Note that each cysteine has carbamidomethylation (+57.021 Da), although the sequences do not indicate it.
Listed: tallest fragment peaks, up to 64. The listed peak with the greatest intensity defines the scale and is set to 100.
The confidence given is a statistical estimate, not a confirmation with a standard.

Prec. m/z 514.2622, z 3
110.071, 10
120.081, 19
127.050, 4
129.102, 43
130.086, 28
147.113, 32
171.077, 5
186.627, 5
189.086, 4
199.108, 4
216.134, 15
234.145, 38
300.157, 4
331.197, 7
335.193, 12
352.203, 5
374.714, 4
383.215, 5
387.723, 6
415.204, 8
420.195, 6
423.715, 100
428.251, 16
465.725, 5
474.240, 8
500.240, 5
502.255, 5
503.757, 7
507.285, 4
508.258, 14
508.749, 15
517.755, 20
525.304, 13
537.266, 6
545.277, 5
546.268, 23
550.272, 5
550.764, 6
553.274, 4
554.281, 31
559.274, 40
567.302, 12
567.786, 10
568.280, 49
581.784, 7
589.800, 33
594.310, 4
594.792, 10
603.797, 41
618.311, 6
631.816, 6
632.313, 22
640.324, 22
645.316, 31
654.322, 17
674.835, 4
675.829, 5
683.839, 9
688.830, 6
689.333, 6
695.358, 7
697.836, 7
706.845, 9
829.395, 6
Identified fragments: 147.113 [y1] | 234.145 [y2] | 335.193 [y3] | 594.310 [y6] | 695.358 [y7] | 423.715 [b7²⁺] | 474.240 [b8²⁺] | 517.755 [b9²⁺] | 568.280 [b10²⁺] | 603.797 [b11²⁺] | 654.322 [b12²⁺] | 697.836 [b13²⁺] | 129.102 [y1-H2O] | 130.086 [y1-NH3] | 216.134 [y2-H2O] | 683.839 [y13-H2O²⁺] | 383.215 [b3-NH3] | 567.302 [b5-NH3] | 829.395 [b7-NH3] | 415.204 [b7-NH3²⁺] | 465.725 [b8-NH3²⁺] | 508.749 [b9-H2O²⁺] | 559.274 [b10-H2O²⁺] | 594.792 [b11-H2O²⁺] | 645.316 [b12-H2O²⁺] | 688.830 [b13-H2O²⁺] | 508.258 [p-H2O³⁺] | 171.077 [internal TS-H2O] | 189.086 [internal TS] | 120.081 [F immonium] | 689.333 [b13-H2O²⁺ M+1]
Hits:
- RRSPSFDTSTATSK | 0.99
Modified residues: none; Elemental formula: C63H105N21O24; Theoretical neutral mass: 1539.7641 Da

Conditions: The sample: run type: standard. Fragmentation | HCD. Origin: chemical peptide synthesis.